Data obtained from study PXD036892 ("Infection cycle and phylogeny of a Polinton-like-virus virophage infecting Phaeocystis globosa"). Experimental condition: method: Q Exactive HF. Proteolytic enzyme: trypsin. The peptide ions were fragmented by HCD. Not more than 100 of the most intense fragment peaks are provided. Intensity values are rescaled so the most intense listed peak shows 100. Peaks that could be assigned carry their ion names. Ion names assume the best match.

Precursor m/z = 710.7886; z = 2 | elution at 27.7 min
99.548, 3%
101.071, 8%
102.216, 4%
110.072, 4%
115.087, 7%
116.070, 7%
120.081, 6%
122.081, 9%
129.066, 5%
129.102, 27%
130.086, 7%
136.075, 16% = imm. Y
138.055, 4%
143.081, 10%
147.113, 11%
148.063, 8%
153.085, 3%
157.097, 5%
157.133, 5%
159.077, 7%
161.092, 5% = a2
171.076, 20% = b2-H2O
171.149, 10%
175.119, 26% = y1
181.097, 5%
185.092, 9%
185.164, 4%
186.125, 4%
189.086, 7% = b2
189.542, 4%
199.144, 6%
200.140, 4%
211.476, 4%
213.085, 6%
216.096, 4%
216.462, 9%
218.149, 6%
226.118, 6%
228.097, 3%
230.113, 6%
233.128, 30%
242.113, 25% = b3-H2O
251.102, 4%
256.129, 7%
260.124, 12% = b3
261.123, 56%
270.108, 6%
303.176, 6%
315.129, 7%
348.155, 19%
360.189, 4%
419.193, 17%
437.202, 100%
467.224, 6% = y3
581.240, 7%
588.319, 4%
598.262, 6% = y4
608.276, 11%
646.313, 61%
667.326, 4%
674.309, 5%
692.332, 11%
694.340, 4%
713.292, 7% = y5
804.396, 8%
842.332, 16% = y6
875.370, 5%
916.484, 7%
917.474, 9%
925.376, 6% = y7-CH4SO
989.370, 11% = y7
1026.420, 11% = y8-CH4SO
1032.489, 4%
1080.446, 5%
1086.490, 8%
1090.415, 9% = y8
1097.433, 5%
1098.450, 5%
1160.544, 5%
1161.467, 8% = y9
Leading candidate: STAATM(ox)EDMYER
Estimated confidence: 99%
Calculated monoisotopic mass: 1419.5646 Da; Intensity explained: 23%; Stretches of unproven order: S1-T2, Y10-E11